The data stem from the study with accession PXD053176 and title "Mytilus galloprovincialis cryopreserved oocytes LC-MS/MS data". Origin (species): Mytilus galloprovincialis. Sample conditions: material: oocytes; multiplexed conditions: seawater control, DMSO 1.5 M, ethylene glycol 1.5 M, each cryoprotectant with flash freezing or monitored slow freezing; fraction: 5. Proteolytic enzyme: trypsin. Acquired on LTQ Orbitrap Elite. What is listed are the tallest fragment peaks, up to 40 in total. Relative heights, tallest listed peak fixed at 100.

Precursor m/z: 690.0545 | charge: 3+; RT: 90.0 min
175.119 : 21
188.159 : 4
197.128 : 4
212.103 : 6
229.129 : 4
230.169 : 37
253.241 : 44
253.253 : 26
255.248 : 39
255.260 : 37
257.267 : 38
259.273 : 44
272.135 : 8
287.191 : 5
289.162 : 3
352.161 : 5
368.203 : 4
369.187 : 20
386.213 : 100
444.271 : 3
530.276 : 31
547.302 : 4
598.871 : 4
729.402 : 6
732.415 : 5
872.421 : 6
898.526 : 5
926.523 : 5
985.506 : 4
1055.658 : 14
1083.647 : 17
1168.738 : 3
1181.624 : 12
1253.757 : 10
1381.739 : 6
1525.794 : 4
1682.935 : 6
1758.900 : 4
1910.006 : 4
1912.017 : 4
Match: [+229.1629]-GQDK[+229.1629]PVIGLNSDPNR (confidence 99%)
Mods: a TMT 6/10/11-plex tag on the N-terminus and a TMT 6/10/11-plex tag on K4
Molecular formula: C83[13C]8H152N24[15N]2O28
Theoretical neutral mass: 2067.1478 Da
Precursor error: -3.0 ppm
Matched intensity: 52%
Cleavages seen: 9 of 14
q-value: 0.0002
Organism: Mytilus galloprovincialis
Order taken from the database: Q2-D3, P5-V6, L9-D12
Annotation: 386.21 is y3 | 230.17 is intact tag | 530.28 is b3 | 175.12 is y1 | 369.19 is y3-NH3 | 1083.65 is b6 | 1055.66 is a6 | 1181.62 is y11 | 1253.76 is b8 | 272.14 is y2-NH3 | 212.10 is internal-PN | 872.42 is y8 | 1682.94 is b12 | 287.19 is b1 | 368.20 is y3-H2O | 598.87 is b7^2+ | 985.51 is y9 | 197.13 is internal-PV | 444.27 is b4^2+ | 289.16 is y2